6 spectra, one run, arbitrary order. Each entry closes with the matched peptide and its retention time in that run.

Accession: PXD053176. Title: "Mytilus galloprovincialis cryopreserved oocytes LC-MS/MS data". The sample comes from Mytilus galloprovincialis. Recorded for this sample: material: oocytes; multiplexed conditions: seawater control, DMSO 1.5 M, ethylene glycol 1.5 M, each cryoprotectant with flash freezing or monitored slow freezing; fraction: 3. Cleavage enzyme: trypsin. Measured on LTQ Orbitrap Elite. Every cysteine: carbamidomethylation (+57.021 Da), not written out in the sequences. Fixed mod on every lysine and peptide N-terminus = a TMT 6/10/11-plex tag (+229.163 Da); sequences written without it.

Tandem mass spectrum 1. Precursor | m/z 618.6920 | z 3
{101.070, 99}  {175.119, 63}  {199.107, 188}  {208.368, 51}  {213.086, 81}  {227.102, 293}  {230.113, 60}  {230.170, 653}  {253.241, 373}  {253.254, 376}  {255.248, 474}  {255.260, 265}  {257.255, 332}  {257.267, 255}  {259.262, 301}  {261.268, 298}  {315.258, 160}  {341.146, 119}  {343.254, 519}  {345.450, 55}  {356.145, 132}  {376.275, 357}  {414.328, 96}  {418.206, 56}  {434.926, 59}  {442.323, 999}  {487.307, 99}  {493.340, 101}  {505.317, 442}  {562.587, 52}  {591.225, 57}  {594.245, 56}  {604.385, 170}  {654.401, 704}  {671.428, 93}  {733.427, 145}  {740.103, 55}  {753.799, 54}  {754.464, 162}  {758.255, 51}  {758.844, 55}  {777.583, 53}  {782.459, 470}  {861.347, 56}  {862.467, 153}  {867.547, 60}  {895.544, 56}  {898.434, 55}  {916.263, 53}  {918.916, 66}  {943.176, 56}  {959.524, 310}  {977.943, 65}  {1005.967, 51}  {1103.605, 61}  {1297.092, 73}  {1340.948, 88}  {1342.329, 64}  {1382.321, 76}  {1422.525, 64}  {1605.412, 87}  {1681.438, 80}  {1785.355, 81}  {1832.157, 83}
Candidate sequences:
1) LVPDQLPEEVEK, 0.99
Fragment assignments:
{101.070, 99}(imm Q)  {175.119, 63}(unknown)  {199.107, 188}(internal PE-CO)  {208.368, 51}(unknown)  {213.086, 81}(internal PD)  {227.102, 293}(internal PE)  {230.113, 60}(unknown)  {230.170, 653}(cleaved tag)  {253.241, 373}(unknown)  {253.254, 376}(unknown)  {255.248, 474}(unknown)  {255.260, 265}(unknown)  {257.255, 332}(unknown)  {257.267, 255}(unknown)  {259.262, 301}(unknown)  {261.268, 298}(unknown)  {315.258, 160}(a1)  {341.146, 119}(internal PDQ)  {343.254, 519}(b1)  {345.450, 55}(unknown)  {356.145, 132}(internal PEE)  {376.275, 357}(y1)  {414.328, 96}(a2)  {418.206, 56}(unknown)  {434.926, 59}(unknown)  {442.323, 999}(b2)  {487.307, 99}(y2-H2O)  {493.340, 101}(unknown)  {505.317, 442}(y2)  {562.587, 52}(unknown)  {591.225, 57}(unknown)  {594.245, 56}(unknown)  {604.385, 170}(y3)  {654.401, 704}(b4)  {671.428, 93}(unknown)  {733.427, 145}(y4)  {740.103, 55}(unknown)  {753.799, 54}(unknown)  {754.464, 162}(a5)  {758.255, 51}(unknown)  {758.844, 55}(unknown)  {777.583, 53}(unknown)  {782.459, 470}(b5)  {861.347, 56}(unknown)  {862.467, 153}(y5)  {867.547, 60}(a6)  {895.544, 56}(b6)  {898.434, 55}(unknown)  {916.263, 53}(unknown)  {918.916, 66}(unknown)  {943.176, 56}(unknown)  {959.524, 310}(y6)  {977.943, 65}(unknown)  {1005.967, 51}(unknown)  {1103.605, 61}(unknown)  {1297.092, 73}(unknown)  {1340.948, 88}(unknown)  {1342.329, 64}(unknown)  {1382.321, 76}(unknown)  {1422.525, 64}(unknown)  {1605.412, 87}(unknown)  {1681.438, 80}(unknown)  {1785.355, 81}(unknown)  {1832.157, 83}(unknown)
Elution time: 131.1 minutes

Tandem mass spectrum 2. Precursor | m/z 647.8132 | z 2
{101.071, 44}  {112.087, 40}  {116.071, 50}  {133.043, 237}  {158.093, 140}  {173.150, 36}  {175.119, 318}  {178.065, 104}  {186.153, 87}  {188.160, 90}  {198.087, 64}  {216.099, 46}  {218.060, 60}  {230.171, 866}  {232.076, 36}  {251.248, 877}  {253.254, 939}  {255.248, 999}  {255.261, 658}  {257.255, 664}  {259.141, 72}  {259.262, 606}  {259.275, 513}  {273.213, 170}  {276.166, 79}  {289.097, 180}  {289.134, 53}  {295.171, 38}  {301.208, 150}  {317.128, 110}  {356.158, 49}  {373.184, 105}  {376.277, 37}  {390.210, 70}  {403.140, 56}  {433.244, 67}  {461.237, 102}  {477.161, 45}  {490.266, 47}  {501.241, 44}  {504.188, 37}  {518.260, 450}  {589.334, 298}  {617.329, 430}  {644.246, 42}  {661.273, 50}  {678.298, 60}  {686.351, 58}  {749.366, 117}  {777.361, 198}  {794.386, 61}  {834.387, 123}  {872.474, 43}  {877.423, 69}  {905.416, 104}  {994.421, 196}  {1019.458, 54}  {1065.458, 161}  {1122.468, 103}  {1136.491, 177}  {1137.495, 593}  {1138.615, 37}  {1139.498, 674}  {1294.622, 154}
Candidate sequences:
1) ACGVCQNTR, 0.99
Fragment assignments:
{101.071, 44}(imm Q)  {112.087, 40}(imm R-NH3)  {116.071, 50}(unknown)  {133.043, 237}(imm C(cam))  {158.093, 140}(y1-NH3)  {173.150, 36}(unknown)  {175.119, 318}(y1)  {178.065, 104}(unknown)  {186.153, 87}(unknown)  {188.160, 90}(unknown)  {198.087, 64}(unknown)  {216.099, 46}(unknown)  {218.060, 60}(unknown)  {230.171, 866}(cleaved tag)  {232.076, 36}(unknown)  {251.248, 877}(unknown)  {253.254, 939}(unknown)  {255.248, 999}(unknown)  {255.261, 658}(unknown)  {257.255, 664}(unknown)  {259.141, 72}(y2-NH3)  {259.262, 606}(unknown)  {259.275, 513}(unknown)  {273.213, 170}(a1)  {276.166, 79}(y2)  {289.097, 180}(unknown)  {289.134, 53}(unknown)  {295.171, 38}(unknown)  {301.208, 150}(b1)  {317.128, 110}(internal CGV)  {356.158, 49}(unknown)  {373.184, 105}(y3-NH3)  {376.277, 37}(unknown)  {390.210, 70}(y3)  {403.140, 56}(internal CQN)  {433.244, 67}(a2)  {461.237, 102}(b2)  {477.161, 45}(internal CGVC)  {490.266, 47}(a3)  {501.241, 44}(y4-NH3)  {504.188, 37}(internal CQNT)  {518.260, 450}(b3)  {589.334, 298}(a4)  {617.329, 430}(b4)  {644.246, 42}(unknown)  {661.273, 50}(y5-NH3)  {678.298, 60}(y5)  {686.351, 58}(unknown)  {749.366, 117}(a5)  {777.361, 198}(b5)  {794.386, 61}(unknown)  {834.387, 123}(y7)  {872.474, 43}(unknown)  {877.423, 69}(a6)  {905.416, 104}(b6)  {994.421, 196}(y8)  {1019.458, 54}(b7)  {1065.458, 161}(unknown)  {1122.468, 103}(unknown)  {1136.491, 177}(unknown)  {1137.495, 593}(unknown)  {1138.615, 37}(unknown)  {1139.498, 674}(unknown)  {1294.622, 154}(p)
Elution time: 40.9 minutes

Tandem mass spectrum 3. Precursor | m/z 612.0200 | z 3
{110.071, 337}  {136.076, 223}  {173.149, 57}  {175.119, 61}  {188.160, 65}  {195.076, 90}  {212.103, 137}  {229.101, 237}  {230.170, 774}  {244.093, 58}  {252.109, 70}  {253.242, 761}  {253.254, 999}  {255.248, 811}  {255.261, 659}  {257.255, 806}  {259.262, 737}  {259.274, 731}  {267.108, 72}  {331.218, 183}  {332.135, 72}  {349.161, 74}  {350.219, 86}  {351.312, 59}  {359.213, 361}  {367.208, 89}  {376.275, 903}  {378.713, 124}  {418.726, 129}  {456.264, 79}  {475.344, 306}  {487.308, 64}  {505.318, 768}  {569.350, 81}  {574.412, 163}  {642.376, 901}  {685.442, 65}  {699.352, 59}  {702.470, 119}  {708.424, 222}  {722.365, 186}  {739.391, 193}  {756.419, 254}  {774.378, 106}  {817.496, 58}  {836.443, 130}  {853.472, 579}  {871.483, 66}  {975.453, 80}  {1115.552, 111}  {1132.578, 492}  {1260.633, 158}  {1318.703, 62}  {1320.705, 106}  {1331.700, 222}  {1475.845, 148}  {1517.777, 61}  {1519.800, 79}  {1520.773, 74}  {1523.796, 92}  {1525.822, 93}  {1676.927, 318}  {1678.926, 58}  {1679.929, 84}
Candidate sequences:
1) EPLRYEDQVVK, 0.99
Fragment assignments:
{110.071, 337}(unknown)  {136.076, 223}(imm Y)  {173.149, 57}(unknown)  {175.119, 61}(unknown)  {188.160, 65}(unknown)  {195.076, 90}(unknown)  {212.103, 137}(unknown)  {229.101, 237}(unknown)  {230.170, 774}(cleaved tag)  {244.093, 58}(unknown)  {252.109, 70}(unknown)  {253.242, 761}(unknown)  {253.254, 999}(unknown)  {255.248, 811}(unknown)  {255.261, 659}(unknown)  {257.255, 806}(unknown)  {259.262, 737}(unknown)  {259.274, 731}(unknown)  {267.108, 72}(unknown)  {331.218, 183}(a1)  {332.135, 72}(unknown)  {349.161, 74}(unknown)  {350.219, 86}(unknown)  {351.312, 59}(unknown)  {359.213, 361}(b1)  {367.208, 89}(unknown)  {376.275, 903}(y1)  {378.713, 124}(unknown)  {418.726, 129}(unknown)  {456.264, 79}(b2)  {475.344, 306}(y2)  {487.308, 64}(unknown)  {505.318, 768}(unknown)  {569.350, 81}(b3)  {574.412, 163}(y3)  {642.376, 901}(unknown)  {685.442, 65}(y4-NH3)  {699.352, 59}(unknown)  {702.470, 119}(y4)  {708.424, 222}(b4-NH3)  {722.365, 186}(unknown)  {739.391, 193}(unknown)  {756.419, 254}(unknown)  {774.378, 106}(internal PLRYED)  {817.496, 58}(y5)  {836.443, 130}(unknown)  {853.472, 579}(unknown)  {871.483, 66}(b5-NH3)  {975.453, 80}(unknown)  {1115.552, 111}(b7-NH3)  {1132.578, 492}(b7)  {1260.633, 158}(b8)  {1318.703, 62}(unknown)  {1320.705, 106}(unknown)  {1331.700, 222}(unknown)  {1475.845, 148}(y10)  {1517.777, 61}(unknown)  {1519.800, 79}(unknown)  {1520.773, 74}(unknown)  {1523.796, 92}(unknown)  {1525.822, 93}(unknown)  {1676.927, 318}(unknown)  {1678.926, 58}(unknown)  {1679.929, 84}(unknown)
Elution time: 90.4 minutes

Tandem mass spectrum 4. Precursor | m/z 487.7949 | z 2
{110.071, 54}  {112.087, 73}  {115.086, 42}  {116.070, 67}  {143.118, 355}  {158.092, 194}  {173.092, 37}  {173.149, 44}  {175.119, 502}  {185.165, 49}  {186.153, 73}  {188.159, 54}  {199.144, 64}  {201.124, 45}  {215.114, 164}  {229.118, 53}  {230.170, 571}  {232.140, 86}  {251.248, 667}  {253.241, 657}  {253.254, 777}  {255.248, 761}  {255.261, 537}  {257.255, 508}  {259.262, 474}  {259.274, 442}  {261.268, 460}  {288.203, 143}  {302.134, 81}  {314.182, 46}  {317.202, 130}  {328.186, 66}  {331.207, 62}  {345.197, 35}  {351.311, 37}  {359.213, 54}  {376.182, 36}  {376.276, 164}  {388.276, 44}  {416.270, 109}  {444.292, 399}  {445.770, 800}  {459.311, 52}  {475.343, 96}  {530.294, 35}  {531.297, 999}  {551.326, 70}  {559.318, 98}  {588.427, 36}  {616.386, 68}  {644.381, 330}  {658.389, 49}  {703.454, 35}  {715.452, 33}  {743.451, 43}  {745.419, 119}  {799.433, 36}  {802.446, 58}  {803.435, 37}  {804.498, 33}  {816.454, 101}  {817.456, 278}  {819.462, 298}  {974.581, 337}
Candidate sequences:
1) SVDLVGR, 0.98
Fragment assignments:
{110.071, 54}(unknown)  {112.087, 73}(imm R-NH3)  {115.086, 42}(unknown)  {116.070, 67}(unknown)  {143.118, 355}(unknown)  {158.092, 194}(y1-NH3)  {173.092, 37}(unknown)  {173.149, 44}(unknown)  {175.119, 502}(y1)  {185.165, 49}(unknown)  {186.153, 73}(unknown)  {188.159, 54}(unknown)  {199.144, 64}(unknown)  {201.124, 45}(unknown)  {215.114, 164}(y2-NH3)  {229.118, 53}(unknown)  {230.170, 571}(cleaved tag)  {232.140, 86}(y2)  {251.248, 667}(unknown)  {253.241, 657}(unknown)  {253.254, 777}(unknown)  {255.248, 761}(unknown)  {255.261, 537}(unknown)  {257.255, 508}(unknown)  {259.262, 474}(unknown)  {259.274, 442}(unknown)  {261.268, 460}(unknown)  {288.203, 143}(unknown)  {302.134, 81}(unknown)  {314.182, 46}(y3-NH3)  {317.202, 130}(b1)  {328.186, 66}(internal VDL)  {331.207, 62}(y3)  {345.197, 35}(unknown)  {351.311, 37}(unknown)  {359.213, 54}(unknown)  {376.182, 36}(unknown)  {376.276, 164}(unknown)  {388.276, 44}(a2)  {416.270, 109}(b2)  {444.292, 399}(y4)  {445.770, 800}(unknown)  {459.311, 52}(unknown)  {475.343, 96}(unknown)  {530.294, 35}(unknown)  {531.297, 999}(b3)  {551.326, 70}(unknown)  {559.318, 98}(y5)  {588.427, 36}(unknown)  {616.386, 68}(a4)  {644.381, 330}(b4)  {658.389, 49}(y6)  {703.454, 35}(unknown)  {715.452, 33}(a5)  {743.451, 43}(b5)  {745.419, 119}(unknown)  {799.433, 36}(unknown)  {802.446, 58}(unknown)  {803.435, 37}(unknown)  {804.498, 33}(unknown)  {816.454, 101}(unknown)  {817.456, 278}(unknown)  {819.462, 298}(unknown)  {974.581, 337}(p)
Elution time: 78.5 minutes

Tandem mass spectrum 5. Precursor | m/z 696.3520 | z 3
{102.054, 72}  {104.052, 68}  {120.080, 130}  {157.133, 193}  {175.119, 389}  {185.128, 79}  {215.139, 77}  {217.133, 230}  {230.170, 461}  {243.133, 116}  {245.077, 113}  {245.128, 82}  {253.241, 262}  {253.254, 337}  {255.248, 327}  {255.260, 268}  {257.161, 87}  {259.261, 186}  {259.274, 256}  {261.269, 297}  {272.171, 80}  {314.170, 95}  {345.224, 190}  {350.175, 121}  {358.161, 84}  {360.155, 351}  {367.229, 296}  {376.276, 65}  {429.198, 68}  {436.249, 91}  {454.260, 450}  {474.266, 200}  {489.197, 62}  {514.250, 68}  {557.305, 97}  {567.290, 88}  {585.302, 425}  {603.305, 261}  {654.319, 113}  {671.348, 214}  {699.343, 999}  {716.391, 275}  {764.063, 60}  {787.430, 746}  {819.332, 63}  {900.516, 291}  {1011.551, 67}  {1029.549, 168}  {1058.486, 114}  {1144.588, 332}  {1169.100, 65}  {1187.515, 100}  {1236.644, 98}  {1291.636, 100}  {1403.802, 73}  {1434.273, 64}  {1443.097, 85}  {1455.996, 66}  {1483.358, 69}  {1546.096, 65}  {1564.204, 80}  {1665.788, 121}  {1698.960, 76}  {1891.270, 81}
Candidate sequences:
1) HSMNPFDEIAIEEAVR, 0.99
Fragment assignments:
{102.054, 72}(imm E)  {104.052, 68}(imm M)  {120.080, 130}(imm F)  {157.133, 193}(internal IA-CO)  {175.119, 389}(y1)  {185.128, 79}(internal IA)  {215.139, 77}(internal EI-CO)  {217.133, 230}(internal PF-CO)  {230.170, 461}(cleaved tag)  {243.133, 116}(internal EI)  {245.077, 113}(internal DE)  {245.128, 82}(internal PF)  {253.241, 262}(unknown)  {253.254, 337}(unknown)  {255.248, 327}(unknown)  {255.260, 268}(unknown)  {257.161, 87}(y2-NH3)  {259.261, 186}(unknown)  {259.274, 256}(unknown)  {261.269, 297}(unknown)  {272.171, 80}(unknown)  {314.170, 95}(internal EIA)  {345.224, 190}(y3)  {350.175, 121}(b4^2+)  {358.161, 84}(internal DEI)  {360.155, 351}(internal PFD)  {367.229, 296}(b1)  {376.276, 65}(unknown)  {429.198, 68}(internal DEIA)  {436.249, 91}(b2-H2O)  {454.260, 450}(b2)  {474.266, 200}(y4)  {489.197, 62}(internal PFDE)  {514.250, 68}(unknown)  {557.305, 97}(a3)  {567.290, 88}(b3-H2O)  {585.302, 425}(b3)  {603.305, 261}(y5)  {654.319, 113}(unknown)  {671.348, 214}(a4)  {699.343, 999}(b4)  {716.391, 275}(y6)  {764.063, 60}(unknown)  {787.430, 746}(y7)  {819.332, 63}(unknown)  {900.516, 291}(y8)  {1011.551, 67}(y9-H2O)  {1029.549, 168}(y9)  {1058.486, 114}(b7)  {1144.588, 332}(y10)  {1169.100, 65}(unknown)  {1187.515, 100}(unknown)  {1236.644, 98}(unknown)  {1291.636, 100}(unknown)  {1403.802, 73}(unknown)  {1434.273, 64}(unknown)  {1443.097, 85}(unknown)  {1455.996, 66}(unknown)  {1483.358, 69}(unknown)  {1546.096, 65}(unknown)  {1564.204, 80}(unknown)  {1665.788, 121}(unknown)  {1698.960, 76}(unknown)  {1891.270, 81}(unknown)
Elution time: 135.9 minutes

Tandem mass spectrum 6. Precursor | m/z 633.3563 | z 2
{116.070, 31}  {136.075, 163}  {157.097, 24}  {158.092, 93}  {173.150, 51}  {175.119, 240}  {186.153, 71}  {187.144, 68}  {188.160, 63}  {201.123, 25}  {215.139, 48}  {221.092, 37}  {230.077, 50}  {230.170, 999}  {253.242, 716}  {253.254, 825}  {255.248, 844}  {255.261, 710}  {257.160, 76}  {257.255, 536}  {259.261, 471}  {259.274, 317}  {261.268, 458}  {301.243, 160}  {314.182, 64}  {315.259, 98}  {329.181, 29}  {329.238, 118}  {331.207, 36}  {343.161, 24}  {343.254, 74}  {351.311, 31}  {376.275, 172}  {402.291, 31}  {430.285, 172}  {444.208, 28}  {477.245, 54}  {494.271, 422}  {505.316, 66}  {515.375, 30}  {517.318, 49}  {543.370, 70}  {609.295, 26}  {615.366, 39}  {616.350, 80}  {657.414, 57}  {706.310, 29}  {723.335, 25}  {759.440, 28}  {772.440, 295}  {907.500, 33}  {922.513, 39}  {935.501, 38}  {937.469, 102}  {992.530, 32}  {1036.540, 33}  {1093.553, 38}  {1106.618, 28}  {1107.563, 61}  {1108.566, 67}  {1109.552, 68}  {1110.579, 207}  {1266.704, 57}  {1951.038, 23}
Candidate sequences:
1) VTINDYGVR, 0.99
Fragment assignments:
{116.070, 31}(unknown)  {136.075, 163}(imm Y)  {157.097, 24}(unknown)  {158.092, 93}(y1-NH3)  {173.150, 51}(unknown)  {175.119, 240}(y1)  {186.153, 71}(unknown)  {187.144, 68}(unknown)  {188.160, 63}(unknown)  {201.123, 25}(unknown)  {215.139, 48}(unknown)  {221.092, 37}(unknown)  {230.077, 50}(unknown)  {230.170, 999}(cleaved tag)  {253.242, 716}(unknown)  {253.254, 825}(unknown)  {255.248, 844}(unknown)  {255.261, 710}(unknown)  {257.160, 76}(y2-NH3)  {257.255, 536}(unknown)  {259.261, 471}(unknown)  {259.274, 317}(unknown)  {261.268, 458}(unknown)  {301.243, 160}(a1)  {314.182, 64}(y3-NH3)  {315.259, 98}(unknown)  {329.181, 29}(internal TIN)  {329.238, 118}(b1)  {331.207, 36}(y3)  {343.161, 24}(internal IND)  {343.254, 74}(unknown)  {351.311, 31}(unknown)  {376.275, 172}(unknown)  {402.291, 31}(a2)  {430.285, 172}(b2)  {444.208, 28}(internal TIND)  {477.245, 54}(y4-NH3)  {494.271, 422}(y4)  {505.316, 66}(unknown)  {515.375, 30}(a3)  {517.318, 49}(unknown)  {543.370, 70}(b3)  {609.295, 26}(y5)  {615.366, 39}(unknown)  {616.350, 80}(unknown)  {657.414, 57}(b4)  {706.310, 29}(y6-NH3)  {723.335, 25}(y6)  {759.440, 28}(unknown)  {772.440, 295}(b5)  {907.500, 33}(unknown)  {922.513, 39}(unknown)  {935.501, 38}(b6)  {937.469, 102}(y8)  {992.530, 32}(b7)  {1036.540, 33}(unknown)  {1093.553, 38}(unknown)  {1106.618, 28}(unknown)  {1107.563, 61}(unknown)  {1108.566, 67}(unknown)  {1109.552, 68}(unknown)  {1110.579, 207}(unknown)  {1266.704, 57}(unknown)  {1951.038, 23}(unknown)
Elution time: 95.0 minutes